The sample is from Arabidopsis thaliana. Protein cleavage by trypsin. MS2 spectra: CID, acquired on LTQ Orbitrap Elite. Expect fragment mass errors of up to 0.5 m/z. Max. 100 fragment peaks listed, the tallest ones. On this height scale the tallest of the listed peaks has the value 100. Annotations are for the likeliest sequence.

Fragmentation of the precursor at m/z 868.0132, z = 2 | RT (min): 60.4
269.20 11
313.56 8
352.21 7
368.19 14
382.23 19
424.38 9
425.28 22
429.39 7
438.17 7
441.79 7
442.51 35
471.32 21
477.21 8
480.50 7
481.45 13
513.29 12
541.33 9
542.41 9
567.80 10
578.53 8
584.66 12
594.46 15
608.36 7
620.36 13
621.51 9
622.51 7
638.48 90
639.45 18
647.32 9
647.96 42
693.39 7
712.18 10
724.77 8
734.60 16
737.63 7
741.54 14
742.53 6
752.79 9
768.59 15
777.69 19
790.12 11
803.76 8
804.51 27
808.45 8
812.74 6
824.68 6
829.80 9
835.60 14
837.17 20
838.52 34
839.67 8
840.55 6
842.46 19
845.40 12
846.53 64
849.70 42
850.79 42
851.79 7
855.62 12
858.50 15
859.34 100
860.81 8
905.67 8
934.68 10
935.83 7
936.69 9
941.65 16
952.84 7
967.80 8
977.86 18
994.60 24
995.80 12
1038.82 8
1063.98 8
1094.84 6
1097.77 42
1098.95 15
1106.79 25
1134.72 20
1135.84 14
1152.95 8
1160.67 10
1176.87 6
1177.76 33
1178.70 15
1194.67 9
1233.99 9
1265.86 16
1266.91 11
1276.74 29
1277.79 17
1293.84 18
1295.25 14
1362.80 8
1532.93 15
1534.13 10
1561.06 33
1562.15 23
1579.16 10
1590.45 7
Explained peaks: 424.38 b(4)-H2O or y(4)-H2O, 425.28 b(4)-NH3 or y(4)-NH3, 442.51 y(4) or b(4), 513.29 a(5), 541.33 y(5) or b(5), 594.46 b(6)-H2O, 638.48 y(6), 639.45 y(6) isotope, 712.18 y(13)++, 741.54 b(7), 742.53 b(7) isotope, 768.59 y(14)++, 824.68 b(8)-H2O, 842.46 b(8), 859.34 p-H2O++, 941.65 b(9), 994.60 y(9), 995.80 y(9) isotope, 1097.77 b(10), 1098.95 b(10) isotope, 1106.79 y(10)-NH3, 1177.76 b(11)-NH3 or y(11)-NH3, 1194.67 b(11) or y(11), 1276.74 b(12)-NH3 or y(12)-NH3, 1293.84 y(12) or b(12), 1561.06 b(15), 1562.15 b(15) isotope
First choice: KAIEVAETVRPVPGLR (99%)
Monoisotopic mass: 1734.0152 Da
Precursor error: -1.9 ppm
Explained intensity: 41%
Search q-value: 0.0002
Measured neutral mass: 1734.012 Da
Stretches of unproven order: K1-A2, E4-E7, P11-L15